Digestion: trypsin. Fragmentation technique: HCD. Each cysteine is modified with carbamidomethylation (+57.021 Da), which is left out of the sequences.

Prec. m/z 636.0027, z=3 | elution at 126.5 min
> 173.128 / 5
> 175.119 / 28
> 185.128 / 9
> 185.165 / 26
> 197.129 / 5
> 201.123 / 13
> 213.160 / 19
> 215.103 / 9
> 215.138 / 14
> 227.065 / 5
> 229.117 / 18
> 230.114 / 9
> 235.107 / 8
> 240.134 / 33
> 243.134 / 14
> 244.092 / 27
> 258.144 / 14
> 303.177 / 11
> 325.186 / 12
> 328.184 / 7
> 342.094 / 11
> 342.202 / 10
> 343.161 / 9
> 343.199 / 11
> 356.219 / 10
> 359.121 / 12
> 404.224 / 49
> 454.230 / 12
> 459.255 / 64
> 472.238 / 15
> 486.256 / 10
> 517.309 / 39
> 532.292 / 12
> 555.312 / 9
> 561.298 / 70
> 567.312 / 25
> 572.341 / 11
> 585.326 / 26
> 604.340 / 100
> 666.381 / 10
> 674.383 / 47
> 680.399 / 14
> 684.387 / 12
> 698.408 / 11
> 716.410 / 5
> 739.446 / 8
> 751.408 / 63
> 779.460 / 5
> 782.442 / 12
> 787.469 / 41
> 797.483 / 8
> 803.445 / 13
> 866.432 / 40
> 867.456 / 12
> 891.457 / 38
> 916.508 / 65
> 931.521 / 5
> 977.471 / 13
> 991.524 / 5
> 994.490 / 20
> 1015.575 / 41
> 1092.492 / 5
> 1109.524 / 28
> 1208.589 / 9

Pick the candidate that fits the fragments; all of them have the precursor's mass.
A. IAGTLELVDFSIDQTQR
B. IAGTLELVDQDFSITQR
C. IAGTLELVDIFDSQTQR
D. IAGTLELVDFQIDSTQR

Option B, IAGTLELVDQDFSITQR. Matches (b and y ions) = 12 for A, 15 for B, 12 for C and 11 for D.

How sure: 95%
Assignments:
604.340,y5
751.408,y6
404.224,y3
866.432,y7
517.309,y4
1109.524,y9
175.119,y1
585.326,b6
567.312,b6-H2O
994.490,y8
680.399,b7-H2O
977.471,y8-NH3
359.121,int(DQD)
325.186,b4-H2O
698.408,b7
303.177,y2
343.199,b4
356.219,int(LEL)
1208.589,y10
343.161,int(VDQ)
185.128,b2
230.114,int(AGT)
797.483,b8
328.184,int(LVD)
1092.492,y9-NH3
779.460,b8-H2O
Another precursor seems to contribute: DLLQSALPM[Oxidation]LR [z=2] - b2 229.117, b3 342.202, y4 532.292, y6 716.410, y7 803.445